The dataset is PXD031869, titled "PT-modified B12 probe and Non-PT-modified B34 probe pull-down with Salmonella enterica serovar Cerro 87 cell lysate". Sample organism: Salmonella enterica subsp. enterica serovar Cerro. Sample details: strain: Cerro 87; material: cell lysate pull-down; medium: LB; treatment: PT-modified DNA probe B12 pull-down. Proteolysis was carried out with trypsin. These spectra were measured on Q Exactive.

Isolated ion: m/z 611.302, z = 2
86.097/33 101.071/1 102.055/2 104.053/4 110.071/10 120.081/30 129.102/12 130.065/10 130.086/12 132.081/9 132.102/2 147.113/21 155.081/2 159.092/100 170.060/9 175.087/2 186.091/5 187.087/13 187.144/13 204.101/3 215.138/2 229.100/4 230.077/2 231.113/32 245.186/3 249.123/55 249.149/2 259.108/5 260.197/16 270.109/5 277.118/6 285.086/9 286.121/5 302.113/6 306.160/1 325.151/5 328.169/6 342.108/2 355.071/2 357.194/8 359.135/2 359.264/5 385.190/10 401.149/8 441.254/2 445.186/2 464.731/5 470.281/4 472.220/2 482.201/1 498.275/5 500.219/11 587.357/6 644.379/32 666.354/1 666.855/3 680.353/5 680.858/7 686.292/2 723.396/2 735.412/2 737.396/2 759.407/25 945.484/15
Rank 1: EFWDGPMVIK [0.99]
Mods: none
Calculated mass: 1220.5900 Da
Explained intensity: 70%
Bonds covered: 7 of 9
Observed mass: 1220.589 Da
Stretches of unproven order: E1-F2, P6-M7
Interpreted peaks:
86.097  imm. L/I
102.055  a1
104.053  imm. M
120.081  imm. F
129.102  y1-18
130.086  y1-17
147.113  y1
155.081  int(GP)
159.092  imm. W
229.100  int(PM)
249.123  a2
259.108  b2-18
260.197  y2
270.109  int(DGP)
277.118  b2
286.121  int(GPM)
302.113  int(WD)
328.169  int(PMV)
359.135  int(WDG)
359.264  y3
385.190  int(GPMV)
401.149  int(DGPM)
441.254  int(PMVI)
445.186  b3-18
464.731  y8-17(2+)
587.357  y5
644.379  y6
759.407  y7
945.484  y8